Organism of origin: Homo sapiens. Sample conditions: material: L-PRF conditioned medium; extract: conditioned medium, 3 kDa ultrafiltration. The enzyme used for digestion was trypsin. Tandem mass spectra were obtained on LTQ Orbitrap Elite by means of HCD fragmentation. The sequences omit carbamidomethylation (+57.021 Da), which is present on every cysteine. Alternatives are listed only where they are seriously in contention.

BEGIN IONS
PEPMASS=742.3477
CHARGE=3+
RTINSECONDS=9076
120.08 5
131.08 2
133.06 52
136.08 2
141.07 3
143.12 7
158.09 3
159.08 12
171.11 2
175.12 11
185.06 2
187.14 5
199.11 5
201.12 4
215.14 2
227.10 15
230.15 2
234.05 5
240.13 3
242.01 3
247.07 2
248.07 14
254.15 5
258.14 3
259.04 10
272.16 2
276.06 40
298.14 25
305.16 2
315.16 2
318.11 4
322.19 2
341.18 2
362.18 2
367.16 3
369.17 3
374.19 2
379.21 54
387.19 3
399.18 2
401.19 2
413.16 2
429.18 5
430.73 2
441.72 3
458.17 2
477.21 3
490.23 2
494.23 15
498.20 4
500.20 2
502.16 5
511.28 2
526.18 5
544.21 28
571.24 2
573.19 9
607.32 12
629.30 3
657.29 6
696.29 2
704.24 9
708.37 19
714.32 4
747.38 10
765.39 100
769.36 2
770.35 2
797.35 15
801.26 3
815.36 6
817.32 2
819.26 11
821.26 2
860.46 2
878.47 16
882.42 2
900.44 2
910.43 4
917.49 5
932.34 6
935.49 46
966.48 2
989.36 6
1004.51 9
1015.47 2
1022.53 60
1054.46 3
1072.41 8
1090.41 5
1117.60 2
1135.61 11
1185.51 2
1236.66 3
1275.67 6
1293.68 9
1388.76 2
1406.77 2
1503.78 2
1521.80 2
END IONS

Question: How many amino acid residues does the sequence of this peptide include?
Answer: It has 21 residues.

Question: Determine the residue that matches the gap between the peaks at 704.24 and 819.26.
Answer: The residue mass of aspartate (D) is 115.03, which matches the gap of 115.02.

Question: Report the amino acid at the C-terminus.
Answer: R = arginine.

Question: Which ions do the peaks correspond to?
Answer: 120.08 (imm(F)) | 131.08 (internal GT-CO) | 141.07 (internal GT-H2O) | 143.12 (internal LG-CO) | 158.09 (y1-NH3+) | 159.08 (internal GT) | 171.11 (internal LG) | 175.12 (y1+) | 187.14 (internal TL-CO) | 199.11 (internal PE-CO) | 201.12 (internal LS) | 215.14 (internal TL) | 227.10 (internal PE) | 240.13 (internal LSG-H2O) | 247.07 (internal MD) | 248.07 (a2+) | 254.15 (internal LGT-H2O) | 258.14 (internal LSG) | 272.16 (internal LGT) | 276.06 (b2+) | 298.14 (internal PEA) | 305.16 (y2-NH3+) | 315.16 (internal SGIG) | 318.11 (internal AMD) | 322.19 (y2+) | 362.18 (y3-NH3+) | 374.19 (y7-H2O++) | 379.21 (y3+) | 387.19 (internal DLGT) | 430.73 (y8-H2O++) | 458.17 (internal CPEA) | 477.21 (y4-NH3+) | 494.23 (y4+) | 502.16 (b4+) | 544.21 (internal PEAMD) | 573.19 (b5+) | 607.32 (y5+) | 657.29 (internal PEAMDL) | 704.24 (b6+) | 708.37 (y6+) | 747.38 (y7-H2O+) | 765.39 (y7+) | 819.26 (b7+) | 860.46 (y8-H2O+) | 878.47 (y8+) | 917.49 (y9-H2O+) | 932.34 (b8+) | 935.49 (y9+) | 966.48 (y19-H2O++) | 989.36 (b9+) | 1004.51 (y10-H2O+) | 1022.53 (y10+) | 1072.41 (b10-H2O+) | 1090.41 (b10+) | 1117.60 (y11-H2O+) | 1135.61 (y11+) | 1236.66 (y12+) | 1275.67 (y13-H2O+) | 1293.68 (y13+) | 1388.76 (y14-H2O+) | 1503.78 (y15-H2O+)

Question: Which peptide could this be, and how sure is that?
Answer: DCPEAMDLGTLSGIGTLDGFR
Estimated probability: 0.99

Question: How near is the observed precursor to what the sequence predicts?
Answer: The error is +3.3 ppm, given a calculated m/z of 742.3453.

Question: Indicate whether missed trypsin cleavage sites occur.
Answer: There are none.

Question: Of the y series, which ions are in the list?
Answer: y1, y2, y3, y4, y5, y6, y7, y8, y9, y10, y11, y12 and y13.

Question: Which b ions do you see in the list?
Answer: b2, b4, b5, b6, b7, b8, b9 and b10.